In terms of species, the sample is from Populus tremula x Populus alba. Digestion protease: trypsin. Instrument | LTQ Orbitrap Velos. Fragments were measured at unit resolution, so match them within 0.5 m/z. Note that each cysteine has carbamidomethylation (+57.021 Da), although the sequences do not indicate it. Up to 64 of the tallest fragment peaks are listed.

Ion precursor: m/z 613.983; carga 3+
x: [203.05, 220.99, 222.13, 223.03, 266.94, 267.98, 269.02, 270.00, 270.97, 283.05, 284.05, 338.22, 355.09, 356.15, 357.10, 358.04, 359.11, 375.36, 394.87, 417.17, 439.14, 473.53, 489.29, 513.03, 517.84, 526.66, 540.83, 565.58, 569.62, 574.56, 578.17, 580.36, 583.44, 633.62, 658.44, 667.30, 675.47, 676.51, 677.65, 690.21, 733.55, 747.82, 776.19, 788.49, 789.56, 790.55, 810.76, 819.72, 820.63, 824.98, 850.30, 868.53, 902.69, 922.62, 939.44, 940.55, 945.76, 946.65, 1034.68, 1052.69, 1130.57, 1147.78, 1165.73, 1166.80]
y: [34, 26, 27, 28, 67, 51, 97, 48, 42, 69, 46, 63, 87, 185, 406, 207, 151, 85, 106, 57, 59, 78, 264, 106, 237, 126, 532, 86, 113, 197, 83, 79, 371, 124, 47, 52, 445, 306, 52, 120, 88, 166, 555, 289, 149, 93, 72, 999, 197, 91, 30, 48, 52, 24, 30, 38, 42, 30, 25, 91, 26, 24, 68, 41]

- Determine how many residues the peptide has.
  Its length is 16 residues.

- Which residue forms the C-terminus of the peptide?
  Arginine (R).

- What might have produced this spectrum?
  * DSSGDLNHLLLWNSIR | almost certain, 99%

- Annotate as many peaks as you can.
  375.36 y3 | 489.29 y4 | 675.47 y5 | 338.22 y5 2+ | 788.49 y6 | 394.87 y6 2+ | 633.62 y10 2+ | 690.21 y11 2+ | 747.82 y12 2+ | 776.19 y13 2+ | 819.72 y14 2+ | 203.05 b2 | 939.44 b9 | 1052.69 b10 | 526.66 b10 2+ | 1165.73 b11 | 583.44 b11 2+ | 733.55 b13 2+ | 658.44 y5-NH3 | 540.83 y14-H2O 3+ | 574.56 b11-H2O 2+ | 517.84 y13 3+ or b10-H2O 2+ | 789.56 y6 13C | 1166.80 b11 13C

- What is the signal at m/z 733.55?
  The peak at m/z 733.55 is the ion b13 2+, which here means the first 13 residues (DSSGDLNHLLLWN), charge 2+.

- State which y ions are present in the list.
  y3, y4, y5, y6, y10, y11, y12, y13 and y14.

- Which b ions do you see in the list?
  b2, b9, b10, b11 and b13.